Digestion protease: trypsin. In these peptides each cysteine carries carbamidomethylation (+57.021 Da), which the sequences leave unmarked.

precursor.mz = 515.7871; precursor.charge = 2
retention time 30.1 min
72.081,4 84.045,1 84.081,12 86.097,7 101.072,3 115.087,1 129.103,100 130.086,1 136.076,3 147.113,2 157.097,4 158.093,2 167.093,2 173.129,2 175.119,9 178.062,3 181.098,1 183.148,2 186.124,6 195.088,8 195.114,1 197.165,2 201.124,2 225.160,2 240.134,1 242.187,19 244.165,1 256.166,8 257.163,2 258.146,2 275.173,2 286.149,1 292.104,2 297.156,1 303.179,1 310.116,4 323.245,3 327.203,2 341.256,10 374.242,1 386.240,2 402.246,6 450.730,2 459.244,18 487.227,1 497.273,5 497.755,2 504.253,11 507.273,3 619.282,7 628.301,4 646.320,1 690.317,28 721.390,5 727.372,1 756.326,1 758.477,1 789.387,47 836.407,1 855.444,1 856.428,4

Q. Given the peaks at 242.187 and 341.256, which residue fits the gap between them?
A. Observed 99.069, residue mass 99.068, matched to valine (V).

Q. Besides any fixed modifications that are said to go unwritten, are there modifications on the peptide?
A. Nope.

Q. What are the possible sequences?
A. LKVADNSGAR (very strong)

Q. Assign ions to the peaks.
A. 72.081 is imm(V) | 84.081 is imm(K-NH3) | 86.097 is imm(L/I) | 158.093 is y1-NH3+ | 175.119 is y1+ | 225.160 is b2-NH3+ | 242.187 is b2+ | 286.149 is y3-NH3+ | 303.179 is y3+ | 323.245 is b3-H2O+ | 341.256 is b3+ | 450.730 is y9-NH3++ | 459.244 is y9++ | 487.227 is y5-NH3+ | 504.253 is y5+ | 507.273 is precursor-NH3++ | 619.282 is y6+ | 690.317 is y7+ | 789.387 is y8+
Likely also present: GVAREDVQR/2 at m/z 515.28, with 157.097 is b2+ | 402.246 is y3+ | 628.301 is b6+ | 646.320 is y5+ | 727.372 is b7+